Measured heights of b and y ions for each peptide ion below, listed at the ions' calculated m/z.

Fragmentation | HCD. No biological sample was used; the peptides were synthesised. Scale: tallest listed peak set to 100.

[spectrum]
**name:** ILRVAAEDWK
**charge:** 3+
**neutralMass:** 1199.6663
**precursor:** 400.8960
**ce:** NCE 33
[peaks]
147.113 : 73 "y1+"
192.142 : 2 "b3++"
227.175 : 21 "b2+"
333.192 : 100 "y2+"
383.277 : 22 "b3+"
448.219 : 14 "y3+"
482.345 : 9 "b4+"
487.756 : 10 "y8++"
544.298 : 63 "y9++"
553.382 : 15 "b5+"
577.262 : 11 "y4+"
624.419 : 13 "b6+"
648.299 : 15 "y5+"
719.336 : 5 "y6+"
753.462 : 5 "b7+"
818.404 : 3 "y7+"
868.489 : 2 "b8+"

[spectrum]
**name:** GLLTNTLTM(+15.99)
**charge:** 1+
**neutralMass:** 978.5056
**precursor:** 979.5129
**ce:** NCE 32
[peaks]
166.053 : 28 "y1+"
171.113 : 12 "b2+"
267.101 : 100 "y2+"
284.197 : 28 "b3+"
380.185 : 17 "y3+"
385.245 : 21 "b4+"
481.233 : 6 "y4+"
499.287 : 10 "b5+"
600.335 : 19 "b6+"
713.419 : 6 "b7+"
814.467 : 4 "b8+"

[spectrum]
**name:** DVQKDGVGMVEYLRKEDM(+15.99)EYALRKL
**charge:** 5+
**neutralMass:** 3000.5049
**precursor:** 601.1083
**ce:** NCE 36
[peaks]
132.102 : 41 "y1+"
215.103 : 64 "b2+"
260.197 : 27 "y2+"
322.156 : 5 "b6++"
343.161 : 18 "b3+"
382.245 : 18 "y6++"
416.298 : 14 "y3+"
471.256 : 14 "b4+"
520.284 : 18 "y8++"
529.382 : 36 "y4+"
586.283 : 14 "b5+"
600.419 : 73 "y5+"
615.329 : 41 "y14+++"
643.305 : 73 "b6+"
658.344 : 73 "y15+++"
691.366 : 100 "y16+++"
706.366 : 9 "y11++"
735.047 : 18 "y17+++"
742.373 : 9 "b7+"
754.054 : 95 "y18+++"
763.482 : 41 "y6+"
784.417 : 9 "y12++"
799.394 : 18 "b8+"
806.084 : 9 "y20+++"
840.959 : 14 "y13++"
844.426 : 14 "y21+++"
892.525 : 14 "y7+"
922.490 : 32 "y14++"
930.435 : 9 "b9+"
987.012 : 41 "y15++"
1036.546 : 18 "y16++"
1039.560 : 5 "y8+"
1130.577 : 9 "y18++"

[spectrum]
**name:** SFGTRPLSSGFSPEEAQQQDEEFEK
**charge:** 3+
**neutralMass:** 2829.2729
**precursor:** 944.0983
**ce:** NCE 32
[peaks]
147.113 : 18 "y1+"
235.108 : 10 "b2+"
276.155 : 19 "y2+"
292.129 : 7 "b3+"
393.177 : 1 "b4+"
423.224 : 33 "y3+"
495.754 : 6 "b10++"
549.278 : 21 "b5+"
552.266 : 24 "y4+"
569.288 : 5 "b11++"
612.804 : 11 "b12++"
626.278 : 1 "y10++"
646.331 : 1 "b6+"
661.330 : 5 "b13++"
681.309 : 23 "y5+"
725.852 : 7 "b14++"
759.415 : 13 "b7+"
790.373 : 5 "b15++"
796.336 : 34 "y6+"
803.847 : 38 "y13++"
825.892 : 4 "b16++"
846.447 : 11 "b8+"
924.395 : 33 "y7+"
933.479 : 11 "b9+"
953.950 : 3 "b18++"
990.500 : 43 "b10+"
1036.440 : 11 "y18++"
1052.453 : 33 "y8+"
1137.569 : 46 "b11+"
1180.512 : 21 "y9+"
1224.601 : 100 "b12+"
1251.549 : 30 "y10+"
1298.594 : 3 "y23++"
1380.591 : 13 "y11+"
1450.696 : 11 "b14+"
1509.634 : 6 "y12+"
1579.739 : 10 "b15+"
1606.687 : 14 "y13+"
1650.776 : 7 "b16+"
1693.719 : 2 "y14+"
1778.834 : 3 "b17+"

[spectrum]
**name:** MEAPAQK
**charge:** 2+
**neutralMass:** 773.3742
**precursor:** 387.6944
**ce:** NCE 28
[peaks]
147.113 : 20 "y1+"
222.134 : 4 "y4++"
261.090 : 63 "b2+"
275.171 : 9 "y2+"
332.127 : 8 "b3+"
346.208 : 8 "y3+"
443.261 : 71 "y4+"
514.298 : 100 "y5+"
643.341 : 71 "y6+"

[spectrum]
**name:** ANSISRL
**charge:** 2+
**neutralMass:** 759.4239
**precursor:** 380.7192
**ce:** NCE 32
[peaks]
132.102 : 8 "y1+"
186.087 : 22 "b2+"
273.119 : 6 "b3+"
288.203 : 5 "y2+"
375.235 : 100 "y3+"
488.319 : 32 "y4+"
575.351 : 90 "y5+"
689.394 : 10 "y6+"

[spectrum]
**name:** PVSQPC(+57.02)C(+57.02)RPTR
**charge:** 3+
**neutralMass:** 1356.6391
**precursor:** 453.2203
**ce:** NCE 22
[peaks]
197.128 : 13 "b2+"
284.160 : 2 "b3+"
412.219 : 2 "b4+"
473.721 : 13 "y7++"
537.750 : 4 "y8++"
581.266 : 100 "y9++"
630.800 : 20 "y10++"